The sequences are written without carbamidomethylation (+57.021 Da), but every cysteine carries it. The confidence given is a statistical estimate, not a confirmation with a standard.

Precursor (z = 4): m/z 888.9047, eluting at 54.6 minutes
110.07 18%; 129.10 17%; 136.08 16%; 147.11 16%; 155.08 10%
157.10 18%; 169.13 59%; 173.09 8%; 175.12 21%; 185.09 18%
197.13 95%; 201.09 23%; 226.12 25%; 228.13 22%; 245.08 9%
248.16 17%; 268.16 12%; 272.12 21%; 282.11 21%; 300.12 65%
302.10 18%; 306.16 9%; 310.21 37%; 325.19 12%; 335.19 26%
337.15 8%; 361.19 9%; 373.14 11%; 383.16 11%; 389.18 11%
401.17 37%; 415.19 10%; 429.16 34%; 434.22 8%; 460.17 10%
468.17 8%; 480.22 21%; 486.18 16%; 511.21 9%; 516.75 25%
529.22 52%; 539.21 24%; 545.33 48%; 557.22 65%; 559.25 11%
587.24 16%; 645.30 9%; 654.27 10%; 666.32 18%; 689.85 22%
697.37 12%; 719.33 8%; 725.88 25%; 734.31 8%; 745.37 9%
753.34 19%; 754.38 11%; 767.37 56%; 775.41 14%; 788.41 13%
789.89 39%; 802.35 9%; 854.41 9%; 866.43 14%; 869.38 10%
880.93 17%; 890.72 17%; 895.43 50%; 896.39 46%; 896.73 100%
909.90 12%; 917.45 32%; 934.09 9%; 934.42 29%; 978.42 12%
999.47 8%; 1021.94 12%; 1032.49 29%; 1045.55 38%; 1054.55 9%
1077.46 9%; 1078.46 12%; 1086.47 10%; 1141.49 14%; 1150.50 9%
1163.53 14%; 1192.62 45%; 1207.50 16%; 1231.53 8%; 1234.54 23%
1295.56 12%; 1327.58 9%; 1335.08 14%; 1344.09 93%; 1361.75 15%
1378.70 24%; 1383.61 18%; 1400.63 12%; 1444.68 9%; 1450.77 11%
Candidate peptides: {"PSDEGAPVLPGAYQQSHSQGYGYMHQTSVSSMR": "99%"}
Formula: C151H226N44O52S2
Theoretical neutral mass: 3551.5834 Da
Precursor mass error: +1.8 ppm
Share of listed intensity explained: 59%
Protein: Nebulette (NEBL, O76041)
Neutral mass: 3551.590 Da
Matched peaks: imm. H 110.07, imm. Y 136.08, internal PG 155.08, a_2 157.10, internal PV-CO 169.13, y_1 175.12, b_2 185.09, internal PV 197.13, internal GAP 226.12, internal DE 245.08, internal APV 268.16, a_3 272.12, b_3-H2O 282.11, b_3 300.12, internal DEG 302.10, y_2 306.16, internal PVL 310.21, internal GAPV 325.19, internal DEGA 373.14, internal PGAY 389.18, a_4 401.17, b_4 429.16, b_5-H2O 468.17, y_4 480.22, b_5 486.18, y_9++ 516.75, a_6 529.22, b_6-H2O 539.21, b_6 557.22, internal PGAYQQ 645.30, b_7 654.27, y_6 666.32, b_8 753.34, y_7 767.37, y_14++ 802.35, b_9 866.43, y_8 895.43, y_16++ 909.90, y_25+++ 934.09, y_25+++ iso1 934.42, y_17++ 978.42, y_27+++ 999.47, y_18++ 1021.94, y_9 1032.49, y_19-NH3++ 1077.46, y_20-NH3++ 1141.49, y_10 1163.53, y_21++ 1231.53, y_23++ 1295.56, y_24-H2O++ 1335.08, y_24++ 1344.09, y_12 1383.61, y_25++ 1400.63

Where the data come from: The analysed material came from Homo sapiens. Conditions of this sample: clinical group: histologically normal; time: adult; material: heart; extract: SDS-PAGE gel protein fractionation; method: gel fractionation, LTQ Orbitrap Elite; fraction: 07. enzyme=trypsin. Fragmentation: HCD.